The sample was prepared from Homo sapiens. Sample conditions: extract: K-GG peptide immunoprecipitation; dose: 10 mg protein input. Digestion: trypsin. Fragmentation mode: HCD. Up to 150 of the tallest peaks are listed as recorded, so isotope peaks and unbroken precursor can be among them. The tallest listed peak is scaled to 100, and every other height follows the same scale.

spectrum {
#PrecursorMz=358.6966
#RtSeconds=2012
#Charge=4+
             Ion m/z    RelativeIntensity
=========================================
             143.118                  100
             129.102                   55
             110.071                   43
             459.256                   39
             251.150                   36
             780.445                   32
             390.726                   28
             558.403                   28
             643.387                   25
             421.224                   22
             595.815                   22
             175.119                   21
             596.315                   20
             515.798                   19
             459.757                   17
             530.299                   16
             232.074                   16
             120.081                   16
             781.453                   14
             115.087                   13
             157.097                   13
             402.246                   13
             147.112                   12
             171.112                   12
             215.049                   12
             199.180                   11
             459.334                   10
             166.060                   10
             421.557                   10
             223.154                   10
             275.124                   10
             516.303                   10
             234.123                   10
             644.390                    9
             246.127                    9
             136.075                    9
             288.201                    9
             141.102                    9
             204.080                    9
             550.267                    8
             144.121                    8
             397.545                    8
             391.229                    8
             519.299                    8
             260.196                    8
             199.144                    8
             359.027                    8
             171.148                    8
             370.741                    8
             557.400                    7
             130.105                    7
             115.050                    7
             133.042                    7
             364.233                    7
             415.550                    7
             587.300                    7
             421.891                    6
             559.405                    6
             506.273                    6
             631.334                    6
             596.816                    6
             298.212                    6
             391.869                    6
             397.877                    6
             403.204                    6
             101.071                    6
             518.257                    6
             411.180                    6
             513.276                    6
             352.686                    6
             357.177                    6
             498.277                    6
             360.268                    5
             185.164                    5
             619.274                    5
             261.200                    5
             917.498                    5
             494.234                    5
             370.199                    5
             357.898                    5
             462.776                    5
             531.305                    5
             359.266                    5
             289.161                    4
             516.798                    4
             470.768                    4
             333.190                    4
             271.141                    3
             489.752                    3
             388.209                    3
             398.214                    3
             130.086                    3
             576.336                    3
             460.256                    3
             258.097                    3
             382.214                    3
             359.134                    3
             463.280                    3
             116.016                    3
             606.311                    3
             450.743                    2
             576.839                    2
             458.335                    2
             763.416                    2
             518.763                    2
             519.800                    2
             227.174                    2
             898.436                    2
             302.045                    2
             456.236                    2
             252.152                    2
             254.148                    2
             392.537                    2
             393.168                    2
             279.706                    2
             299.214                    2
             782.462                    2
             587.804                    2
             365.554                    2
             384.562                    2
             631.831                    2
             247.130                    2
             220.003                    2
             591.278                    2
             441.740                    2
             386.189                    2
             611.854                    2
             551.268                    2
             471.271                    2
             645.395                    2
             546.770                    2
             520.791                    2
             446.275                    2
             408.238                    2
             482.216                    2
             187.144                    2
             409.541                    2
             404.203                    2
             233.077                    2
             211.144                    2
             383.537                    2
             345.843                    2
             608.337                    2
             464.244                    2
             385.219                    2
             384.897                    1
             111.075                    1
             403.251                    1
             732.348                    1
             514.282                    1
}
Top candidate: GLAC[+57.0215]LHHLQNLR
How sure: 99%
Modifications: carbamidomethylation on C4 | Calculated monoisotopic mass: 1430.7565 Da | Mass error: +0.6 ppm | Share of listed intensity explained: 57% | Bond coverage: 10 of 11 | Taxon: Homo sapiens | Precursor neutral mass: 1430.757 Da
Identified fragments:
143.118 → a2
110.071 → immonium H
459.256 → y7++
251.150 → internal LH
780.445 → y6
390.726 → y6++
643.387 → y5
421.224 → y10+++
595.815 → y9++
175.119 → y1
596.315 → y9++ isotope
515.798 → y8++
459.757 → y7++ isotope
530.299 → y4
232.074 → internal AC[+57.0215]
781.453 → y6 isotope
402.246 → y3
171.112 → b2
421.557 → y10+++ isotope
223.154 → internal LH-CO
275.124 → internal HH
516.303 → y8++ isotope
644.390 → y5 isotope
288.201 → y2
204.080 → internal AC[+57.0215]-CO
144.121 → a2 isotope
397.545 → y9+++
391.229 → y6++ isotope
133.042 → immonium C(cam)
587.300 → y9-NH3++
421.891 → y10+++ 2nd isotope
631.334 → y10++
596.816 → y9++ 2nd isotope
397.877 → y9+++ isotope
101.071 → immonium Q
411.180 → internal C[+57.0215]LH
513.276 → y4-NH3
917.498 → y7
531.305 → y4 isotope
388.209 → internal LHH
398.214 → y9+++ 2nd isotope
460.256 → y7++ 2nd isotope
382.214 → y6-NH3++
450.743 → y7-NH3++
763.416 → y6-NH3
252.152 → internal LH isotope
782.462 → y6 2nd isotope
587.804 → y9-NH3++ isotope
631.831 → y10++ isotope
247.130 → internal HH-CO
386.189 → b7-H2O++
645.395 → y5 2nd isotope
482.216 → internal AC[+57.0215]LH
233.077 → internal AC[+57.0215] isotope
385.219 → y3-NH3
111.075 → immonium H isotope
403.251 → y3 isotope
514.282 → y4-NH3 isotope